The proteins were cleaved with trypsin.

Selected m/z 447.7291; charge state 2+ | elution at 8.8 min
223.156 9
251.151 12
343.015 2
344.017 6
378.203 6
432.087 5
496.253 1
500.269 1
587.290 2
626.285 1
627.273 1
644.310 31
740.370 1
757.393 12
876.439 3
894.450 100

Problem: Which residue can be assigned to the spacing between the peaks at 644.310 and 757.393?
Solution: That is a gap of 113.083, so it matches leucine or isoleucine (L/I) (residue mass 113.084).

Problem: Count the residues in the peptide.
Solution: 8 residues long.

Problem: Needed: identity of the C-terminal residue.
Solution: That is arginine (R).

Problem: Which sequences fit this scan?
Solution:
1. HLGSTHSR 99%

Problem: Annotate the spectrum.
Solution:
a2 223.156
b2 251.151
b5 496.253
y4 500.269
y5 587.290
y6-NH3 627.273
y6 644.310
y7-NH3 740.370
y7 757.393
parent 894.450

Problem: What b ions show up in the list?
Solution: b2 and b5.

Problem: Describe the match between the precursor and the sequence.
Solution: The expected m/z is 447.7307, making the error -3.5 ppm.

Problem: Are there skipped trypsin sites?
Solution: None present.